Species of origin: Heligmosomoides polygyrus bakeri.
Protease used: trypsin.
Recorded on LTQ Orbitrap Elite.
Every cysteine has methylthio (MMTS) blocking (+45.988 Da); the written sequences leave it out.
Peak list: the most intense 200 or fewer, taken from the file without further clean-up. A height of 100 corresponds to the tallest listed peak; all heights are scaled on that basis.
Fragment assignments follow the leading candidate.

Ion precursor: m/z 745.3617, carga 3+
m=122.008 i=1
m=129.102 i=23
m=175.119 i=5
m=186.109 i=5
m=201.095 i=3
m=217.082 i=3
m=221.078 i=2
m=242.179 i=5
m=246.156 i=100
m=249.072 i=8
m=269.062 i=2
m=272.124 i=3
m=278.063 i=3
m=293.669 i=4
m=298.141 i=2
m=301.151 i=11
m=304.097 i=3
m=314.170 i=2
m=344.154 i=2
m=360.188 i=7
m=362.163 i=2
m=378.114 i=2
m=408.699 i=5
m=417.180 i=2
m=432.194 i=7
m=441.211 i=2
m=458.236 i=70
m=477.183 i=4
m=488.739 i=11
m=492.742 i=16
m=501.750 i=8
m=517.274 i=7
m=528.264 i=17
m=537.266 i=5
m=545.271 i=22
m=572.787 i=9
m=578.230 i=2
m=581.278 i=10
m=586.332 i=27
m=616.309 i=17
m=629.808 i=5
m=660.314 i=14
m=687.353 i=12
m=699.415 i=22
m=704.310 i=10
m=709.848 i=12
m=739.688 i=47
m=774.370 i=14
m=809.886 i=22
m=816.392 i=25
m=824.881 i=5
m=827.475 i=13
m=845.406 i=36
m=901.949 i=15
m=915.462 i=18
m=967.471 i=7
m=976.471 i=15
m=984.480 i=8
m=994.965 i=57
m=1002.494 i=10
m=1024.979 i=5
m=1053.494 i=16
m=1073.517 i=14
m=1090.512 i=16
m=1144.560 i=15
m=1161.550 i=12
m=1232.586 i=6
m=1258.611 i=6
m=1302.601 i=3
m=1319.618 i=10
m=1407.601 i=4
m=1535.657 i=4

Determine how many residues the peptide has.
It has 21 residues.

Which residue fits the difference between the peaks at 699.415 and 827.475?
The separation is 128.060, consistent with glutamine (Q) at residue mass 128.059.

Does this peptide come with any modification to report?
Modifications to report: none.

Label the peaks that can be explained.
y1 175.119, y2 246.156, int(AAE) 272.124, int(CQ) 278.063, y5(2+) 293.669, b3 301.151, int(GDM) 304.097, y3-17 344.154, b8(2+) 408.699, int(GDML) 417.180, b4 432.194, y4-17 441.211, y4 458.236, y8(2+) 488.739, b10-18(2+) 492.742, b10(2+) 501.750, b11-18(2+) 528.264, b11(2+) 537.266, b5 545.271, b12(2+) 572.787, y10(2+) 581.278, y5 586.332, b6 616.309, b13(2+) 629.808, y12(2+) 660.314, b7 687.353, y6 699.415, b14(2+) 704.310, y13(2+) 709.848, p-17(3+) 739.688, y14(2+) 774.370, y15(2+) 809.886, b8 816.392, b16(2+) 824.881, y7 827.475, y16(2+) 845.406, y17(2+) 901.949, b9 915.462, y18(2+) 967.471, y8 976.471, b10-18 984.480, b19(2+) 994.965, b10 1002.494, y19(2+) 1024.979, y20(2+) 1053.494, y9 1090.512, b12 1144.560, y10 1161.550, y11 1232.586, b13 1258.611, y12-17 1302.601, y12 1319.618, b14 1407.601, b15 1535.657

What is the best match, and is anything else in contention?
KGDMLAAEVSAANCQLKPDAR
Estimated confidence: almost certain, 99%

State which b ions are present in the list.
b3, b4, b5, b6, b7, b8, b9, b10, b11, b12, b13, b14, b15, b16 and b19.

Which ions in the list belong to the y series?
y1, y2, y4, y5, y6, y7, y8, y9, y10, y11, y12, y13, y14, y15, y16, y17, y18, y19 and y20.

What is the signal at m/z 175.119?
It is y1 at m/z 175.119: the last residue (R), charge 1+.